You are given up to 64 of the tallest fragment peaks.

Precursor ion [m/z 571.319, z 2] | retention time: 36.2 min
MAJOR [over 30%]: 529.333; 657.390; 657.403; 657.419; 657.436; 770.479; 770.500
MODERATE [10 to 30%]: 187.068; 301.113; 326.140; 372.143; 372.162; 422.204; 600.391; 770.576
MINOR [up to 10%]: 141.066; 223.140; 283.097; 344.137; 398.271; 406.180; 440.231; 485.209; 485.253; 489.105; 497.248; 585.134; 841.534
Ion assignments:
529.33,y5+
600.39,y6+
657.40,y7+
770.48,y8+
841.53,y9+
187.07,b2+
301.11,b3+
372.14,b4+
485.25,b5+
283.10,b3-H2O+
Rank 1: ADNAIGAALIGR
P(correct): 99%
Modified residues: none
Molecular formula: C48H84N16O16
Calculated monoisotopic mass: 1140.6251 Da
Intensity explained: 45%
Bonds covered: 6 of 11
Order taken from the database: A1-D2, A8-R12

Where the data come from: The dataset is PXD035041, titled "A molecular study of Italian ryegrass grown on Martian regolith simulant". Source organism: Lolium multiflorum. Italian ryegrass (Lolium multiflorum) was grown for 14 days on normal soil or on a Martian regolith simulant (MMS-1) to study molecular responses. Leaf and root proteomes were profiled in three biological replicates per condition, alongside gene expression, microscopy and soil analyses. Sample conditions: material: root. Proteins were cut into peptides with trypsin. What were the spectra measured on? TripleTOF 6600.